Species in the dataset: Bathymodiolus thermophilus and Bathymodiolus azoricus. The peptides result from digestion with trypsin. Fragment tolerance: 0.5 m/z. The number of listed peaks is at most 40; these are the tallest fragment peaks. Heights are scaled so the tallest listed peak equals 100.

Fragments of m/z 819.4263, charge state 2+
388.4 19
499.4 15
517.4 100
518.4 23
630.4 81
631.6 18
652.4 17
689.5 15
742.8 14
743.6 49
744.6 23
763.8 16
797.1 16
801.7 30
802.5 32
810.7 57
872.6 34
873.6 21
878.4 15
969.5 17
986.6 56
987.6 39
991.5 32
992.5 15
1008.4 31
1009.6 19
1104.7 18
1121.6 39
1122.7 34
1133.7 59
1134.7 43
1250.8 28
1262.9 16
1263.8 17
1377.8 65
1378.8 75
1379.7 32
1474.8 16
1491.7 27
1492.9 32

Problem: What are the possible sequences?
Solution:
1. IFDEFNELLEQIK [almost certain]

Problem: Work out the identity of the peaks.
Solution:
y3 388.4
y4-H2O 499.4
y4 517.4
y4 isotope 518.4
y5 630.4
y5 isotope 631.6
b5 652.4
y11²⁺ 689.5
y6 743.6
y6 isotope 744.6
parent-H2O²⁺ 810.7
y7 872.6
y7 isotope 873.6
b7-NH3 878.4
y8-NH3 969.5
y8 986.6
y8 isotope 987.6
b8-NH3 991.5
b8-NH3 isotope 992.5
b8 1008.4
b8 isotope 1009.6
b9 1121.6
b9 isotope 1122.7
y9 1133.7
y9 isotope 1134.7
b10 1250.8
y10 1262.9
y11 1377.8
b11 1378.8
b11 isotope 1379.7
b12-NH3 1474.8
b12 1491.7

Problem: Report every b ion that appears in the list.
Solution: b5, b8, b9, b10, b11 and b12.

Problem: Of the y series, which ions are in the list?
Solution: y3, y4, y5, y6, y7, y8, y9, y10 and y11.